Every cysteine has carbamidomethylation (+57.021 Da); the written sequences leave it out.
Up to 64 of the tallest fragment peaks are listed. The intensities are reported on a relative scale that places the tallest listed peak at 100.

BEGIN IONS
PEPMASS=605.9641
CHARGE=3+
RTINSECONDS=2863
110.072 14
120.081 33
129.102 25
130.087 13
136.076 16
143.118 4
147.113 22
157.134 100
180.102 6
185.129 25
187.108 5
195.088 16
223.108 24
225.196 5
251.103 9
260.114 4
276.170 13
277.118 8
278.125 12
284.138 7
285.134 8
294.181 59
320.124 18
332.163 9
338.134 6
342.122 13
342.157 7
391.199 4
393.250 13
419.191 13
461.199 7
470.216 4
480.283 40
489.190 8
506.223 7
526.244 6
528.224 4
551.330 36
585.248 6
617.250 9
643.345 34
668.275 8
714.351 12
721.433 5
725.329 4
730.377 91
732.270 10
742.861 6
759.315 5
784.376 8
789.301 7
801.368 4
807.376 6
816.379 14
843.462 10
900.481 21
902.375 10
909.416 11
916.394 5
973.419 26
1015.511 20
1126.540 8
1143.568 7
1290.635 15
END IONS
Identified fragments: y1 at 147.113; y2 at 294.181; y3 at 393.250; y4 at 480.283; y5 at 643.345; y6 at 730.377; y7 at 843.462; y8 at 900.481; y9 at 1015.511; y10 at 1143.568; y11 at 1290.635; y12++ at 714.351; y13++ at 742.861; y14++ at 816.379; b2 at 185.129; b3 at 332.163; b5 at 526.244; b7 at 801.368; b8 at 916.394; b9 at 973.419; y1-H2O at 129.102; y1-NH3 at 130.087; y2-H2O at 276.170; y10-NH3 at 1126.540; y14-CH4SO++ at 784.376; y14-H2O++ at 807.376; b9-CH4SO at 909.416; a2 at 157.134; internal SV at 187.108; internal GH at 195.088; internal SY-CO at 223.108; internal SY at 251.103; internal HF at 285.134; internal SYS-H2O at 320.124; internal SYS at 338.134; internal M(ox)GH at 342.122; internal GHF at 342.157; internal GHFQ at 470.216; internal M(ox)GHF at 489.190; internal HFQD at 528.224; H immonium at 110.072; F immonium at 120.081; Y immonium at 136.076
Proposed peptide: ALM(ox)GHFQDGLSYSVFK, 0.99
PTMs: oxidation on M3 | Molecular formula: C83H122N20O24S | Calculated mass: 1814.8662 Da | Intensity explained: 82%

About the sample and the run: The biological source of the sample is Homo sapiens. The enzyme used for digestion was trypsin. Fragmented by HCD.